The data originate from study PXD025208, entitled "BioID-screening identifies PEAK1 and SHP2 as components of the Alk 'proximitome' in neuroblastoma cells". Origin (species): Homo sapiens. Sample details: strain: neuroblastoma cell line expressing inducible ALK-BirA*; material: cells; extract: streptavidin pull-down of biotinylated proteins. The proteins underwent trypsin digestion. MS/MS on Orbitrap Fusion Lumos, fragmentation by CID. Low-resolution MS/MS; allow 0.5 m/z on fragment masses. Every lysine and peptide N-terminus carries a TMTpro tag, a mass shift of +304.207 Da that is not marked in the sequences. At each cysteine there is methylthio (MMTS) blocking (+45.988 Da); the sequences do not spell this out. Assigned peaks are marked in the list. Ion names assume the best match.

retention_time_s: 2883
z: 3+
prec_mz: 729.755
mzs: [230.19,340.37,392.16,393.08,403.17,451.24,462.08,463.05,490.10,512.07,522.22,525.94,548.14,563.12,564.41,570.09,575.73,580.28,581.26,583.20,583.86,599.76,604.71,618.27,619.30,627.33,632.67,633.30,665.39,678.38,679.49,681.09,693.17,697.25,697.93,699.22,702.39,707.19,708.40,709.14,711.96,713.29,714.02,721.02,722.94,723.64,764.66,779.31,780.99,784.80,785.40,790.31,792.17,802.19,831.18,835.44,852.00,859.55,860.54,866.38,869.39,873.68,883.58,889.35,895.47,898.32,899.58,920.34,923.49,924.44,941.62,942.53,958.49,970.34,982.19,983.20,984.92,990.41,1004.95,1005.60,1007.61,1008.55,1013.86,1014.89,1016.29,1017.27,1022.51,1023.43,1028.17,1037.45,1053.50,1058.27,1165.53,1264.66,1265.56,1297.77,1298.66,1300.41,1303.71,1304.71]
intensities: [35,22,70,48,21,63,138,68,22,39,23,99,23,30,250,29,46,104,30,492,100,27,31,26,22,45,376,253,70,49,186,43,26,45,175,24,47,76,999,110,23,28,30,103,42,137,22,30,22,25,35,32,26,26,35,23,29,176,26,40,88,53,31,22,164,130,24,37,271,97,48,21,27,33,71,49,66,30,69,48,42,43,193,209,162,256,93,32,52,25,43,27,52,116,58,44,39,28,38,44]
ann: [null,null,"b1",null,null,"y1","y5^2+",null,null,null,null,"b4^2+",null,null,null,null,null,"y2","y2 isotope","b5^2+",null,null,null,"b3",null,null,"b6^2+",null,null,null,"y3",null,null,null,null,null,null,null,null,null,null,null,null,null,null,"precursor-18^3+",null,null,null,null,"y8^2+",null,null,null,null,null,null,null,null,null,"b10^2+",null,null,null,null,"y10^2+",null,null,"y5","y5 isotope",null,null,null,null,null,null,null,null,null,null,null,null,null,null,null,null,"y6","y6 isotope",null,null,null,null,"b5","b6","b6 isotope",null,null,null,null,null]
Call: SPEKDVPM(ox)VEK
Probability: 99%
Modifications: oxidation on M8
Elemental formula: C78[13C]21H166N16[15N]6O29S
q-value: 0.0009
Taxon: Homo sapiens
Observed mass: 2186.243 Da
Order not shown by the fragments: P2-E3, P7-M8